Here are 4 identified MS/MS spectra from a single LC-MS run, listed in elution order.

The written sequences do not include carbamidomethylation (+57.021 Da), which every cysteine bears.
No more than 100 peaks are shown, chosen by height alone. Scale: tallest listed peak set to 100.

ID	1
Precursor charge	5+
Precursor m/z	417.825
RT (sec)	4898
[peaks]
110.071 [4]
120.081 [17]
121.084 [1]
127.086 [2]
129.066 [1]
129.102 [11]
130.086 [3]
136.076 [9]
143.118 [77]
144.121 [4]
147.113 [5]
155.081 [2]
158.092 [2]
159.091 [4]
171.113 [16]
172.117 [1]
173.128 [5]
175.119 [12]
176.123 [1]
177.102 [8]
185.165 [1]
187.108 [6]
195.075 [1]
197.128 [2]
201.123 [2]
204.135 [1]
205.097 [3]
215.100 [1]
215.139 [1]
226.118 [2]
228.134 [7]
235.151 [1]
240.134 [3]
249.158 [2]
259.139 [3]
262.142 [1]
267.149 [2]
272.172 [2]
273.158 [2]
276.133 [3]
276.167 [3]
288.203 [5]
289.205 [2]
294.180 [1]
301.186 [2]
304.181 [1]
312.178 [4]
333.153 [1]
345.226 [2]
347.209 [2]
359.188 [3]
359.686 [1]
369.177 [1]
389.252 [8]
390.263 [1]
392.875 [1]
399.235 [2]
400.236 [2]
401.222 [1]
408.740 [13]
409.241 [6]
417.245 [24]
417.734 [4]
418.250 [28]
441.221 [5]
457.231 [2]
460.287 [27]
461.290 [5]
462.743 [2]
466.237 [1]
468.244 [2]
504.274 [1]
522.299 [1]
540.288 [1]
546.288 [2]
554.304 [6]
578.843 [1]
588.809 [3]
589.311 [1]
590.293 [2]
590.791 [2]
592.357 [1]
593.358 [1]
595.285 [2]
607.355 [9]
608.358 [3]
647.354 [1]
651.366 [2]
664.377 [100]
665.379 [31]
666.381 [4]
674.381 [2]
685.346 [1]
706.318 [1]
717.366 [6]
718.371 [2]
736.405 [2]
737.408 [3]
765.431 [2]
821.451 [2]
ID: EKEVVNKDVLDVYIEHR (high)
Taxon: Mus musculus | Measured neutral mass: 2084.089 Da
Fragment matches: 110.071 (immonium H), 136.076 (immonium Y), 158.092 (y1-NH3), 175.119 (y1), 176.123 (y1+i), 240.134 (b2-H2O), 312.178 (y2), 359.188 (y5^2), 359.686 (y5^2+i), 369.177 (b3-H2O), 441.221 (y3), 457.231 (y7-H2O^2), 462.743 (b8-H2O^2), 466.237 (y7^2), 468.244 (b4-H2O), 554.304 (y4), 717.366 (y5), 718.371 (y5+i)

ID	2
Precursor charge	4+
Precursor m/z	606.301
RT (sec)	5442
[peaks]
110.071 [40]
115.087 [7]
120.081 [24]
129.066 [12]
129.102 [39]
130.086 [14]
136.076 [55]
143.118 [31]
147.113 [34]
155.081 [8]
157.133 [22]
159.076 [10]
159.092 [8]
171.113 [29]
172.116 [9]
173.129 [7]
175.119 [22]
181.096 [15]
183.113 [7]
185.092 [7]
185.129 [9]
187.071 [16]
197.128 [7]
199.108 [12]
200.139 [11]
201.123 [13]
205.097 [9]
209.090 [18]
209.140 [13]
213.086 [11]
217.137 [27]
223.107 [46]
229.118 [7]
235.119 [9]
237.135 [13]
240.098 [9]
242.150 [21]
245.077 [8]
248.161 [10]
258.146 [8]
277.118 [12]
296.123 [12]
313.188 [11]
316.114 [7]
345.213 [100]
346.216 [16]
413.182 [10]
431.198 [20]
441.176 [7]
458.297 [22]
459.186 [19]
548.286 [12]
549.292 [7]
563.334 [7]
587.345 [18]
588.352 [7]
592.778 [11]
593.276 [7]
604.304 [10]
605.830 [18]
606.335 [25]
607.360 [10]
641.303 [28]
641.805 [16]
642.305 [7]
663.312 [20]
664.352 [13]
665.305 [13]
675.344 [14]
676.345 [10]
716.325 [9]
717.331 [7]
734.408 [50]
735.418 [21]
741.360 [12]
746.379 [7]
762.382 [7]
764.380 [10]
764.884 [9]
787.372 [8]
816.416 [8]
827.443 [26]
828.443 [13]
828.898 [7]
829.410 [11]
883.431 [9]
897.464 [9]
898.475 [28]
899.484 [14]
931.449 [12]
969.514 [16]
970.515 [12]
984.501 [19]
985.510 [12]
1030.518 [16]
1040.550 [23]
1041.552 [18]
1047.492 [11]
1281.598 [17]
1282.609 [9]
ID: ALQSGEAGGGLSLPHAETHEFWK (high)
Taxon: Mus musculus | Measured neutral mass: 2421.175 Da
Fragment matches: 110.071 (immonium H), 120.081 (immonium F), 129.102 (y1-H2O), 130.086 (y1-NH3), 147.113 (y1), 157.133 (a2), 159.092 (immonium W), 185.129 (b2), 313.188 (b3), 592.778 (y9^2), 593.276 (y9^2+i), 641.303 (y10^2), 641.805 (y10^2+i), 642.305 (y10^2+2i), 741.360 (y12^2), 829.410 (y6-H2O), 883.431 (y16^2), 1047.492 (y8), 1281.598 (y10), 1282.609 (y10+i)
Probably co-isolated: AVAAAYTFLQR/2 at m/z 605.83, with 171.113 (b2), 175.119 (y1), 242.150 (b3), 563.334 (y4), 827.443 (y6), 898.475 (y7), 969.514 (y8), 1040.550 (y9)

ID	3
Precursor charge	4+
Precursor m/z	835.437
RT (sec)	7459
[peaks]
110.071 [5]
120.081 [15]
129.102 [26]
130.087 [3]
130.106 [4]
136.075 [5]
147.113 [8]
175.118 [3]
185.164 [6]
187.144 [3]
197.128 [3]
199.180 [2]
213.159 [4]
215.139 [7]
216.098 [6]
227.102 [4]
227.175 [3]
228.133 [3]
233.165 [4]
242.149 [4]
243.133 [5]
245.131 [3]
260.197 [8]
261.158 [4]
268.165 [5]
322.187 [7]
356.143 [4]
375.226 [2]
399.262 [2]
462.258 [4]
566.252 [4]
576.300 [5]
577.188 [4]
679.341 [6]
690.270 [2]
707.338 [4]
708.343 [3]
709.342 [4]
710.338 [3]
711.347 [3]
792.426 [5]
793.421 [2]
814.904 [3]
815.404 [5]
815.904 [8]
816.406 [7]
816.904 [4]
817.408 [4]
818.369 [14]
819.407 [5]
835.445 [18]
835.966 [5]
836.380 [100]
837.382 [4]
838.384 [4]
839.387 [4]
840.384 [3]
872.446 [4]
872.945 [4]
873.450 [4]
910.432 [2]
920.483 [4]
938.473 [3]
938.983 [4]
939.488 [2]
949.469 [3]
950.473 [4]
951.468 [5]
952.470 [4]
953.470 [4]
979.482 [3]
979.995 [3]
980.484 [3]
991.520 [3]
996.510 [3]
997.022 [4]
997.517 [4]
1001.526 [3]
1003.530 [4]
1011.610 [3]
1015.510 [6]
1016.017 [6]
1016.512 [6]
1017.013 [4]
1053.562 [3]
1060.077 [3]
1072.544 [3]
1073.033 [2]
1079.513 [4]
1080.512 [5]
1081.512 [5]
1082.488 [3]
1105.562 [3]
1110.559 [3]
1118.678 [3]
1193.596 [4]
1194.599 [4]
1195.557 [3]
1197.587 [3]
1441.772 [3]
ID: FLKPLLIGELAPEEPSQDGAQNAQLIEDFR (high)
Taxon: Mus musculus | Measured neutral mass: 3337.719 Da
Fragment matches: 120.081 (immonium F), 175.118 (y1), 233.165 (a2), 261.158 (b2), 322.187 (y2), 566.252 (y4), 679.341 (y5), 792.426 (y6), 920.483 (y7), 991.520 (y8), 1011.610 (b9), 1053.562 (b20^2), 1105.562 (y9)

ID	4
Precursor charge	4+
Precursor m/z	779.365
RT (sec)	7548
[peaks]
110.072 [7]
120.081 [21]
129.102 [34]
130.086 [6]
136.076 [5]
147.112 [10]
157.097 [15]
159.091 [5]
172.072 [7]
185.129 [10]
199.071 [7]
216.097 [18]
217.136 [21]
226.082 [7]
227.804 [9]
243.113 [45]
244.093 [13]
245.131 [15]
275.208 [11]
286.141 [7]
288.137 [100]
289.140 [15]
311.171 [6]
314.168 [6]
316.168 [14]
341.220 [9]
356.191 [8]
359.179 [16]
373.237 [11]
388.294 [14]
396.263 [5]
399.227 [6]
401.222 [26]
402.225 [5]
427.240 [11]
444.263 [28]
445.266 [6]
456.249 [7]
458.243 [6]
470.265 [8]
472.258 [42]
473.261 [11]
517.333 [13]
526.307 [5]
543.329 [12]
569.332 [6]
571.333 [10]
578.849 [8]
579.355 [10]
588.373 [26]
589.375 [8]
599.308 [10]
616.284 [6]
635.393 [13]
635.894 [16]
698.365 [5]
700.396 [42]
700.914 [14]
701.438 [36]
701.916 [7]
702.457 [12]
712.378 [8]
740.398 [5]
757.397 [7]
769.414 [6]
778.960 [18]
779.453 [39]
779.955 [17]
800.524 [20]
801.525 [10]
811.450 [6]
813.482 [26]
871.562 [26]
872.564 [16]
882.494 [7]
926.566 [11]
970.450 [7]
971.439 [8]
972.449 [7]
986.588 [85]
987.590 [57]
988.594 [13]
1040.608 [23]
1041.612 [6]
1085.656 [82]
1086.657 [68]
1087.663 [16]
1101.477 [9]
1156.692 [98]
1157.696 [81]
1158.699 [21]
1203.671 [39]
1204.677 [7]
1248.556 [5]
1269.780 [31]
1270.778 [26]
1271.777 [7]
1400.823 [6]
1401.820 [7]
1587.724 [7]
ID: NEESQSIVWVHAFPELFMSCLNHPDK (high)
Taxon: Mus musculus | Measured neutral mass: 3113.431 Da
Fragment matches: 110.072 (immonium H), 120.081 (immonium F), 129.102 (y1-H2O), 130.086 (y1-NH3), 147.112 (y1), 159.091 (immonium W), 216.097 (a2), 226.082 (b2-H2O), 244.093 (b2), 970.450 (y8), 1101.477 (y9), 1248.556 (y10), 1587.724 (y13)
Probably co-isolated: GNAIYNLLPDIISR/2 at m/z 779.93, with 172.072 (b2), 356.191 (b4), 700.396 (y6), 813.482 (y7), 926.566 (y8), 1040.608 (y9), 1203.671 (y10)

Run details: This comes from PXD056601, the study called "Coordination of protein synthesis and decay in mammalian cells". This sample is of Mus musculus origin. The digestion used trypsin. Spectra from Orbitrap Exploris 480, fragmentation method HCD.